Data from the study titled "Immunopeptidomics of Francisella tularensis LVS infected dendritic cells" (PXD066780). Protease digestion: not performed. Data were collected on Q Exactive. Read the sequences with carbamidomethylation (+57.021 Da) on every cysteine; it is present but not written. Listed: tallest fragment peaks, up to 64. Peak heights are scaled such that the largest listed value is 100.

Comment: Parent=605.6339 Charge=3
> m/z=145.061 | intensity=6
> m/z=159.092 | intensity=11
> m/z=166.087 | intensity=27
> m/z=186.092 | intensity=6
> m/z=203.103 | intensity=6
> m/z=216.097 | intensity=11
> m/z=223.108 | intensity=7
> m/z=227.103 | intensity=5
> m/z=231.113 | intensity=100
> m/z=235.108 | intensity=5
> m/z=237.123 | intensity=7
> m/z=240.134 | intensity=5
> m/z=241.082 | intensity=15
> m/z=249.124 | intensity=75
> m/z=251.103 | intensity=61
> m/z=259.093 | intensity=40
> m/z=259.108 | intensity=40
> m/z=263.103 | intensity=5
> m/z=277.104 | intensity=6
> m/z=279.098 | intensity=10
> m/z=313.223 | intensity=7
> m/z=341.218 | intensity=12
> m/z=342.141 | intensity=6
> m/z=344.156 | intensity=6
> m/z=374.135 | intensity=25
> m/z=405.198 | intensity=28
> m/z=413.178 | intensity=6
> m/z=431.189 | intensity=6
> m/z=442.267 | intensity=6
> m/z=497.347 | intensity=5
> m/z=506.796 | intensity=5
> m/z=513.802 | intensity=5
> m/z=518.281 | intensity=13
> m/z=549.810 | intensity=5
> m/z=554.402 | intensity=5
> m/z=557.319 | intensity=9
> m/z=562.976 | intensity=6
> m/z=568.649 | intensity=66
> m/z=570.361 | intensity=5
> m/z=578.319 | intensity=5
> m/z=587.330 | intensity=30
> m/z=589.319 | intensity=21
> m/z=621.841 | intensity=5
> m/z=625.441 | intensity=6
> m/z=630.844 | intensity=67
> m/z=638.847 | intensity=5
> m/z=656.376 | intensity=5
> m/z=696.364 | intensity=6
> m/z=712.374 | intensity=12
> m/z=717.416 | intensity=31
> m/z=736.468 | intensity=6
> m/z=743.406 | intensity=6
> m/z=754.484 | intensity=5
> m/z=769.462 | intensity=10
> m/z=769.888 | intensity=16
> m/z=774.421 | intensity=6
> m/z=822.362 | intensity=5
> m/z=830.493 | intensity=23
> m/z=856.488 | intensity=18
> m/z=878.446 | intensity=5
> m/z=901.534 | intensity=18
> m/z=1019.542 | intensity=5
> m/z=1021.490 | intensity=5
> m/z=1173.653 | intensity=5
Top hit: EFDYSGSQAIKALKEE (prob. 0.99)
Mods: none | Theoretical neutral mass: 1813.8734 Da | Intensity explained: 60% | Bonds covered: 10 of 15 | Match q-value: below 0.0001 | Measured neutral mass: 1813.880 Da | Order not shown by the fragments: E1-D3, G6-Q8
Ion assignments:
m/z 145.061: int(SG)
m/z 203.103: y3(2+)
m/z 216.097: int(SQ)
m/z 223.108: int(YS-CO)
m/z 235.108: int(FD-CO)
m/z 249.124: a2
m/z 251.103: int(YS)
m/z 259.093: y2-H2O
m/z 259.108: b2-H2O
m/z 263.103: int(FD)
m/z 277.104: y2
m/z 279.098: int(DY)
m/z 313.223: int(AIK)
m/z 344.156: int(GSQA)
m/z 374.135: b3-H2O
m/z 405.198: y3
m/z 442.267: y8-H2O(2+)
m/z 506.796: y9-NH3(2+)
m/z 518.281: y4
m/z 549.810: y10-H2O(2+)
m/z 578.319: y11-H2O(2+)
m/z 587.330: y11(2+)
m/z 589.319: y5
m/z 621.841: y12-H2O(2+)
m/z 630.844: y12(2+)
m/z 712.374: y13(2+)
m/z 717.416: y6
m/z 769.888: b14(2+)
m/z 830.493: y7
m/z 901.534: y8
m/z 1173.653: y11